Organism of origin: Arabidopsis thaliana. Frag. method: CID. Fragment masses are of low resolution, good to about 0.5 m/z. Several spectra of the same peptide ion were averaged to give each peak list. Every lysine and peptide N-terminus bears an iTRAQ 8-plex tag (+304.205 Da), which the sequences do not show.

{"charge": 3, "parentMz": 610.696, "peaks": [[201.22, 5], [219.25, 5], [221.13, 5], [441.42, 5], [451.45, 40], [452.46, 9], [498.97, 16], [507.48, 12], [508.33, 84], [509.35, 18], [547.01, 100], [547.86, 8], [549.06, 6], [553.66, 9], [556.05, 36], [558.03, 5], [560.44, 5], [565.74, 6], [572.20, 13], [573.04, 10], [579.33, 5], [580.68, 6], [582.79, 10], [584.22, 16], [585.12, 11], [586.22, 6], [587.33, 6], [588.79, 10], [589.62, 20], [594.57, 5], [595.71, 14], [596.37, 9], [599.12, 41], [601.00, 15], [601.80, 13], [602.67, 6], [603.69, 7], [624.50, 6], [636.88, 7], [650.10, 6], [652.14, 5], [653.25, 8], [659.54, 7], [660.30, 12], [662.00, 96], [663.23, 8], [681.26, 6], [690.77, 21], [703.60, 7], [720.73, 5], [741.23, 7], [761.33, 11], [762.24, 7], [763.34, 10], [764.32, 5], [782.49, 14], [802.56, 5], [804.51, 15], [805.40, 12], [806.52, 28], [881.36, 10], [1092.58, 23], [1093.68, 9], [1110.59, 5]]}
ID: AGYWVQTLVGK [almost certain, 99%]
Mods: only the fixed ones | Molecular formula: C72[13C]14H136N20[15N]2O21 | Theoretical neutral mass: 1829.0661 Da | From protein: Lectin-like protein LEC (LEC, Q9LJR2) | Residues the ladder does not order: A1-Y3, Q6-T7, L8-V9
Assignments: b5++ at 441.42; y1+ at 451.45; y1+ iso1 at 452.46; y2+ at 508.33; y2+ iso1 at 509.35; b7-H2O++ at 547.01; b7++ at 556.05; b3+ at 596.37; b9++ at 662.00; b10++ or y9-H2O++ at 690.77; b4+ at 782.49; y5-NH3+ at 804.51; b5+ at 881.36; b7-H2O+ at 1092.58; b7-H2O+ iso1 at 1093.68; b7+ at 1110.59